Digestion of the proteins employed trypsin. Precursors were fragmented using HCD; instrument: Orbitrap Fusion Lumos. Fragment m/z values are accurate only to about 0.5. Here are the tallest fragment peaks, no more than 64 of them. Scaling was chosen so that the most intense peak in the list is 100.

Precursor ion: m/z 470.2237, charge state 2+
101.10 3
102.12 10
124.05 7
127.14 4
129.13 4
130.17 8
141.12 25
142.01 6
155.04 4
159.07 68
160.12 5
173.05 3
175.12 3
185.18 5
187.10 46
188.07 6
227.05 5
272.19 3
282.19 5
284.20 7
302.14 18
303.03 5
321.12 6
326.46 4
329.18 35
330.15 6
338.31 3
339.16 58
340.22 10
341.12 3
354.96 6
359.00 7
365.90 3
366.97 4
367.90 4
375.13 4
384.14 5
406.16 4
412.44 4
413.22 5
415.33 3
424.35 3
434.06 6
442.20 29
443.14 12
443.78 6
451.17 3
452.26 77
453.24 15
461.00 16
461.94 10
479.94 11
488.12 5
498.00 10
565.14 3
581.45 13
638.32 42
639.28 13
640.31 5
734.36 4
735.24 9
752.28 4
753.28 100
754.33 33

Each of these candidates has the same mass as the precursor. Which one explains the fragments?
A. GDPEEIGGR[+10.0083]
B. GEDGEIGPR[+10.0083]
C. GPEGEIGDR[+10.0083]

Answer: B

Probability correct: 0.99
Peaks accounted for: 159.07 (a(2)) | 185.18 (y(1)) | 187.10 (b(2)) | 282.19 (y(2)) | 284.20 (b(3)-H2O) | 302.14 (b(3)) | 321.12 (y(3)-H2O) | 339.16 (y(3)) | 359.00 (b(4)) | 442.20 (y(8)++) | 452.26 (y(4)) | 453.24 (y(4) 13C) | 461.00 (precursor-H2O++) | 488.12 (b(5)) | 581.45 (y(5)) | 638.32 (y(6)) | 639.28 (y(6) 13C) | 735.24 (y(7)-H2O) | 753.28 (y(7)) | 754.33 (y(7) 13C)